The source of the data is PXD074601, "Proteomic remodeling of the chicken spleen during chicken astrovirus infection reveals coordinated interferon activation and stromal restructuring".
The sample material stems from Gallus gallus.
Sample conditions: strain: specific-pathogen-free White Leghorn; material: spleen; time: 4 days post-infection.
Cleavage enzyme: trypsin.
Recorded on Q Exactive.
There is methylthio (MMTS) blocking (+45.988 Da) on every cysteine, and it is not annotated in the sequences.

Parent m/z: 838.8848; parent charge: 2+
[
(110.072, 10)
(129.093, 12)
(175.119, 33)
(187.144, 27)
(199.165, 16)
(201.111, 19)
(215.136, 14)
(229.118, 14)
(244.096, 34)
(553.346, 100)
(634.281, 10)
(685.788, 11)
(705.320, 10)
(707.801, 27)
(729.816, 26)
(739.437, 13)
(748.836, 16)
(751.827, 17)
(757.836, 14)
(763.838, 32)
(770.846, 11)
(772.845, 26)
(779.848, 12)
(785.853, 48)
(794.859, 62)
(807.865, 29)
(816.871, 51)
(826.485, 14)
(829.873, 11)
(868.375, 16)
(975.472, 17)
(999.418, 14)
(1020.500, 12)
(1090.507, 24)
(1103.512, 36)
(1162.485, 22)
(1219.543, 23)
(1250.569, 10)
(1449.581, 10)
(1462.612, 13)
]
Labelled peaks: y1 +R at 175.12, y5 at 553.35, y7 +SV at 739.44, y8 +S at 826.49, y9 +C at 975.47, y10 +D at 1090.51, y11 +E at 1219.54, y13 +NE at 1462.61, b2 +TL at 215.14, y14-NH3++ at 779.85, a2 at 187.14, prec-H2O++ at 829.87
Peptide call: TLNEEDCSSVPPAIR
Confidence in the match: near certain, 99%
Next best: nothing close
Modified residues: only the fixed ones
Backbone bonds with an ion: 8 of 14
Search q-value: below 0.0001
Protein match: Succinate dehydrogenase [ubiquinone] flavoprotein subunit, mitochondrial (SDHA, Q9YHT1)
Location: 649-663